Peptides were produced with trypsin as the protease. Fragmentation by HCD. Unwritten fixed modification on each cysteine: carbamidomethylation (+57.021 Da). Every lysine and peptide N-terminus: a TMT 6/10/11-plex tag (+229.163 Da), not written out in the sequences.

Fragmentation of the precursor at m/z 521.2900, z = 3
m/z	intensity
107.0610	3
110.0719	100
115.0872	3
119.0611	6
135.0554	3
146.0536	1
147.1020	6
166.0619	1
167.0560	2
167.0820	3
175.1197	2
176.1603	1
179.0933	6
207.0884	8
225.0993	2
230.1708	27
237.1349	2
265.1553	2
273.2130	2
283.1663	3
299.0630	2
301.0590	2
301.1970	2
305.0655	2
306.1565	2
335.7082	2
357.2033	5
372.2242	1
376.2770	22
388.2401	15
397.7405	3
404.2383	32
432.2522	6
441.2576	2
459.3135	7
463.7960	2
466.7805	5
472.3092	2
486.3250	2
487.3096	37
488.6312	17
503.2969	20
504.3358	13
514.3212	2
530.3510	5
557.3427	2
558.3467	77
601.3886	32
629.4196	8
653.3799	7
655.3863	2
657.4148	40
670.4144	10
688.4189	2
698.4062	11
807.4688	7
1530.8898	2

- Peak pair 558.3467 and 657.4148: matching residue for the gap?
  A residue mass of 99.0684, that of valine (V), matches the observed gap of 99.0681.

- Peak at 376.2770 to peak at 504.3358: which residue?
  The gap amounts to 128.0588; the matching residue is glutamine (Q) at residue mass 128.0586.

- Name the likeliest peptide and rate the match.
  #1 ASVAVHS[Phospho]PQK (confidence 0.99)

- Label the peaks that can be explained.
  - y1, 376.2770
- y2, 504.3358
- y3, 601.3886
- y3++, 301.1970
- b2, 388.2401
- b3, 487.3096
- b4, 558.3467
- b5, 657.4148
- b6++, 397.7405
- y2-H2O, 486.3250
- y4-H3PO4, 670.4144
- y4-H3PO4++, 335.7082
- y5-H3PO4, 807.4688
- y5-H3PO4++, 404.2383
- b7-H3PO4++, 432.2522
- a1, 273.2130
- a3, 459.3135
- a4, 530.3510
- a5, 629.4196
- parent-H3PO4+++, 488.6312
- internal VH, 237.1349
- internal HS[Phospho], 305.0655
- imm. H, 110.0719
- tag ion, 230.1708

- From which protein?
  A-kinase anchor protein 10, mitochondrial (Akap10, O88845), residues 46 to 55.

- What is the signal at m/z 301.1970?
  Identity of m/z 301.1970: y3++ - the last 3 residues (PQK), charge 2+.